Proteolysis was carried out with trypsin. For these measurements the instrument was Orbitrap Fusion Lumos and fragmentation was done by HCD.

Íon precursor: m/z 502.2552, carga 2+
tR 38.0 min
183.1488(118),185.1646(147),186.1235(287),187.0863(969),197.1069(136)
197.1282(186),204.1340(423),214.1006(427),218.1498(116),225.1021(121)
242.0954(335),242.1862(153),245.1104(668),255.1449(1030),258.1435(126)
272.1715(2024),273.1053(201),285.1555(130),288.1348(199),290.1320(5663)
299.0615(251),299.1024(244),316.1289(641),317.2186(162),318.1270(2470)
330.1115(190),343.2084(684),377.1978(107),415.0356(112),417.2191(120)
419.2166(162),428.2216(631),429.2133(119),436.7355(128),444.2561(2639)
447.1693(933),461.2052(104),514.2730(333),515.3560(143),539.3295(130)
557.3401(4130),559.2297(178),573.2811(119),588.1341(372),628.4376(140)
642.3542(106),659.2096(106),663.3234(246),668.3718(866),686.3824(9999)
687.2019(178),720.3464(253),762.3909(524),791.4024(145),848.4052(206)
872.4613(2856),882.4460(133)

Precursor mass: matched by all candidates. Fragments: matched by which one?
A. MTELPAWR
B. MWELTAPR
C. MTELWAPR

B, peptide MWELTAPR. Compare the matched b and y ions: 2 for A, 9 for B and 4 for C.

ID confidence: firm
Peaks accounted for: 686.3824 y6 | 290.1320 a2 | 557.3401 y5 | 872.4613 y7 | 444.2561 y4 | 318.1270 b2 | 272.1715 y2 | 255.1449 y2-NH3 | 447.1693 b3 | 668.3718 y6-H2O | 343.2084 y3 | 316.1289 WE internal | 428.2216 y7-NH3++ | 288.1348 WE-CO internal | 539.3295 y5-H2O | 436.7355 y7++ | 429.2133 WEL internal
Likely co-fragmented peptide: GVQFWDPR/2 at m/z 502.75, with 285.1555 b3 | 573.2811 y4 | 720.3464 y5 | 848.4052 y6